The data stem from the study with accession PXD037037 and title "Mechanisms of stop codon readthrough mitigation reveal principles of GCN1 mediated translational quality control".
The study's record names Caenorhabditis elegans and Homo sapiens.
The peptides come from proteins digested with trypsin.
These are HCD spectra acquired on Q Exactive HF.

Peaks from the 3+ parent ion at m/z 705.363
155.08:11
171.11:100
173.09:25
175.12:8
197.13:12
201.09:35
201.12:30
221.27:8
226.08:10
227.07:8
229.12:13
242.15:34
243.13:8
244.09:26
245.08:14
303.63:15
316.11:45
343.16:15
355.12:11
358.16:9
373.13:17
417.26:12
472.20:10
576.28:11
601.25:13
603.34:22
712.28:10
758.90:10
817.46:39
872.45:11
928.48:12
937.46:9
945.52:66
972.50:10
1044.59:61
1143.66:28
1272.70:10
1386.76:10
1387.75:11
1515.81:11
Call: GLAEDIENEVVQITWNRK (prob. 0.99)
PTMs: none; Matched intensity: 86%; Bonds covered: 12 of 17; Organism: Homo sapiens
What each peak is: 171.11 b2, 173.09 internal-AE-CO, 201.09 internal-AE, 201.12 internal-DI-CO, 226.08 internal-EN-H2O, 227.07 internal-ED-H2O, 229.12 internal-DI, 242.15 b3, 243.13 internal-IE, 244.09 internal-EN, 245.08 internal-ED, 316.11 internal-AED, 343.16 internal-NEV, 355.12 internal-ENE-H2O, 373.13 internal-ENE, 417.26 y3, 472.20 internal-DIEN, 603.34 y4, 817.46 y6, 872.45 y14^2, 928.48 y7-NH3, 945.52 y7, 972.50 y16^2, 1044.59 y8, 1143.66 y9, 1272.70 y10, 1386.76 y11, 1387.75 y11 13C, 1515.81 y12